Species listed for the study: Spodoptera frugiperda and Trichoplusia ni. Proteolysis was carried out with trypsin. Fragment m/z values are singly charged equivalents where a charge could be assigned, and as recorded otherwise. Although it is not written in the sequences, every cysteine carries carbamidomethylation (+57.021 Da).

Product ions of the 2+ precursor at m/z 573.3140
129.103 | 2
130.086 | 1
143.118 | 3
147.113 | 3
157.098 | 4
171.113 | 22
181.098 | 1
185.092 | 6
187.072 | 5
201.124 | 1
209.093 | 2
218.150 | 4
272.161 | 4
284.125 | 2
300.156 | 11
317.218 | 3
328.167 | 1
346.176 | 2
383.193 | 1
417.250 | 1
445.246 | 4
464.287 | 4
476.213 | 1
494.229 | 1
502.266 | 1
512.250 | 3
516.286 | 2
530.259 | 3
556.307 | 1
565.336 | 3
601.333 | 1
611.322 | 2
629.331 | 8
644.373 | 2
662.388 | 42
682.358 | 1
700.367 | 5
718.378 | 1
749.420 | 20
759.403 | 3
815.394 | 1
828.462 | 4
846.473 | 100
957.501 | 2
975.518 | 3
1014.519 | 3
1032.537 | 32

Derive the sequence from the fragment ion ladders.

The precursor is at m/z 573.3140, its charge is 2+, and its neutral mass is 1144.613 Da.

In the y series, reading runs from the C-terminus and begins at water plus a proton (19.018):
y1 147.113: +128.095 = K
y2 218.150: +71.037 = A
y3 317.218: +99.068 = V
y4 464.287: +147.069 = F
y5 565.336: +101.049 = T
y6 662.388: +97.052 = P
y7 749.420: +87.032 = S
y8 846.473: +97.053 = P
y9 975.518: +129.045 = E
y10 1032.537: +57.019 = G
Gap from the last y ion to MH+: 113.08 = L/I

Reading the b ions from the N-terminus, with a proton (1.007) as the start:
b2 171.113: +170.106 = maybe A + V, or G + L/I; order not shown
b3 300.156: +129.043 = E

Peptide: IGEPSPTFVAK | calculated mass: 1144.613 Da. These steps cannot tell L from I.

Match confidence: 0.99
Peak assignments: 147.113 is y(1), 218.150 is y(2), 317.218 is y(3), 464.287 is y(4), 565.336 is y(5), 662.388 is y(6), 749.420 is y(7), 846.473 is y(8), 975.518 is y(9), 1032.537 is y(10), 171.113 is b(2), 300.156 is b(3), 129.103 is y(1)-H2O, 130.086 is y(1)-NH3, 201.124 is y(2)-NH3, 644.373 is y(6)-H2O, 828.462 is y(8)-H2O, 957.501 is y(9)-H2O, 1014.519 is y(10)-H2O, 143.118 is a(2), 272.161 is a(3), 157.098 is int. PS-CO, 185.092 is int. PS, 187.072 is int. GE, 284.125 is int. GEP, 328.167 is int. PTF-H2O, 346.176 is int. PTF, 383.193 is int. PSPT, 445.246 is int. PTFV, 516.286 is int. PTFVA, 530.259 is int. PSPTF, 629.331 is int. PSPTFV